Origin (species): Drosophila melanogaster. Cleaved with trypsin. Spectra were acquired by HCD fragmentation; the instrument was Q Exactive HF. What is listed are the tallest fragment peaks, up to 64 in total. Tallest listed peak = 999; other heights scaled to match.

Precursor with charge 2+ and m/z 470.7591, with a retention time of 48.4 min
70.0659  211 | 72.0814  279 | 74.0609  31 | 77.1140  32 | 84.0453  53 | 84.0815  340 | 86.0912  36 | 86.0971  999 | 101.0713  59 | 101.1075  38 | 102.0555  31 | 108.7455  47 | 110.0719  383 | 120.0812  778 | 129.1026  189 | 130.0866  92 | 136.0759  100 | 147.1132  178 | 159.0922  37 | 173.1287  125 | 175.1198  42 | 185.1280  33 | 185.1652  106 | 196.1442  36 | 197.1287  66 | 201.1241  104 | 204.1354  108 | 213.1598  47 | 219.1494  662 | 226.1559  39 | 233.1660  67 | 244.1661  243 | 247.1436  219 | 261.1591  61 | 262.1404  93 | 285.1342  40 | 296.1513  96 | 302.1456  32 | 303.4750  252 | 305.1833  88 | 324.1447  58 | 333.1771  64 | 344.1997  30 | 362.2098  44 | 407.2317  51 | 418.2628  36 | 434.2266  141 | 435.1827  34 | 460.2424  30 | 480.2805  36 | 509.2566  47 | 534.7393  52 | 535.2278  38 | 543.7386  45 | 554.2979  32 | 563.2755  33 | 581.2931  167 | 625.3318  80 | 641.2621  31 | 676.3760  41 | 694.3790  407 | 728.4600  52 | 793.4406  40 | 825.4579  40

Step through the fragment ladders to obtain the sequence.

The precursor m/z of 470.7591 at charge 2+ translates to a neutral mass of 939.504 Da.

y ions read from the C-terminal end; the starting point is water plus a proton (19.018):
y1 147.1132: +128.0954 = K
y2 262.1404: +115.0272 = D
y3 333.1771: +71.0367 = A
y4 434.2266: +101.0495 = T
y5 581.2931: +147.0665 = F
y6 694.3790: +113.0859 = L/I
y7 793.4406: +99.0616 = V
The whole peptide (MH+) lies 147.07 above the last y ion, matching F

Peptide matched to the spectrum: FVLFTADK, computed mass 939.507 Da. Telling L from I takes more than these masses.

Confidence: 99%
Fragment matches:
m/z 86.0971: imm(L/I)
m/z 120.0812: imm(F)
m/z 219.1494: a2+
m/z 694.3790: y6+
m/z 84.0815: imm(K-NH3)
m/z 72.0814: imm(V)
m/z 247.1436: b2+
m/z 129.1026: y1-H2O+
m/z 147.1132: y1+
m/z 581.2931: y5+
m/z 434.2266: y4+
m/z 185.1652: int(VL-CO)
m/z 262.1404: y2+
m/z 130.0866: y1-NH3+
m/z 233.1660: int(LF-CO)
m/z 333.1771: y3+
m/z 261.1591: int(LF)
m/z 213.1598: int(VL)
m/z 362.2098: int(LFT)
m/z 793.4406: y7+
m/z 101.1075: imm(K)
m/z 74.0609: imm(T)
m/z 344.1997: int(LFT-H2O)